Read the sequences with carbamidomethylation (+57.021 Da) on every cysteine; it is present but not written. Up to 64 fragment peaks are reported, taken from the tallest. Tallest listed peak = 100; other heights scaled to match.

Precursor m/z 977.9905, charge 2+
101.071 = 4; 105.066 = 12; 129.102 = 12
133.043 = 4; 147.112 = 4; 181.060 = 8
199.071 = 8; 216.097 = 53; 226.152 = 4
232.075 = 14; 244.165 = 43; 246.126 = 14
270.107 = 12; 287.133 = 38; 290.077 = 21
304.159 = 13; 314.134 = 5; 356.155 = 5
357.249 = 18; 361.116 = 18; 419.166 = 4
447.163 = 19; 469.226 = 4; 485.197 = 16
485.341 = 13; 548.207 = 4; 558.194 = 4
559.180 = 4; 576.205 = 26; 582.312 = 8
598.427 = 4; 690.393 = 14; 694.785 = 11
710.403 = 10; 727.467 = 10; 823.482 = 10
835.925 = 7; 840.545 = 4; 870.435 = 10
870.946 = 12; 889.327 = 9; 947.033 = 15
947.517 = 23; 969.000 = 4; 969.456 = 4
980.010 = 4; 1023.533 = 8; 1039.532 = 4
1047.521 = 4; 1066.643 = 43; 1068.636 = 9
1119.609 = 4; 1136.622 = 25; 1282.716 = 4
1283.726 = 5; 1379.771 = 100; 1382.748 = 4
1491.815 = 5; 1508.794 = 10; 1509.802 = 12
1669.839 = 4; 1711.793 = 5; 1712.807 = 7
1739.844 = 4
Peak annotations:
  147.11 y1 +K
  244.17 y2 +P
  357.25 y3 +L
  485.34 y4 +K
  598.43 y5 +I
  727.47 y6 +E
  840.55 y7 +I
  1066.64 y9 +PE
  1282.72 y11 +SE
  1379.77 y12 +P
  690.39 y12++
  1508.79 y13 +E
  870.44 y15++ +AC
  216.10 b2 +SQ
  287.13 b3 +A
  447.16 b4 +C
  576.21 b5 +E
  889.33 b8 +PSE
  1711.79 b15
  129.10 y1-H2O
  226.15 y2-H2O
  199.07 b2-NH3
  270.11 b3-NH3
  558.19 b5-H2O
  559.18 b5-NH3
  419.17 a4
  548.21 a5
  232.08 int. AC
  290.08 int. CE
  314.13 int. EPS
  361.12 int. ACE
  469.23 int. EPEI
  582.31 int. PEIEI
  710.40 int. PEIEIK
  101.07 imm Q
  133.04 imm C(cam)
  1283.73 y11 isotope
  1509.80 y13 isotope
  1712.81 b15 isotope
Call: SQACEPSEPEIEIKLPK 99%
Mods: only the fixed ones | Molecular formula: C84H139N21O30S | Calculated monoisotopic mass: 1953.9717 Da | Mass error: -2.7 ppm | Bond coverage: 13 of 16 | Stretches of unproven order: S1-Q2, S7-E8, P9-E10

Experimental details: This one is from Homo sapiens. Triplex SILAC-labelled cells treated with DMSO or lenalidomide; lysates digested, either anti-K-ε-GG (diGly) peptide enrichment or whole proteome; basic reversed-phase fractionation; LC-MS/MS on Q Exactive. Recorded for this sample: extract: whole proteome; method: triplex SILAC (light/medium/heavy), basic reversed-phase fractionation, Q Exactive; silac mix: light lenalidomide 1 uM, medium lenalidomide 10 uM, heavy DMSO; fraction: 19. Digest: trypsin. Tandem mass spectra were obtained by HCD.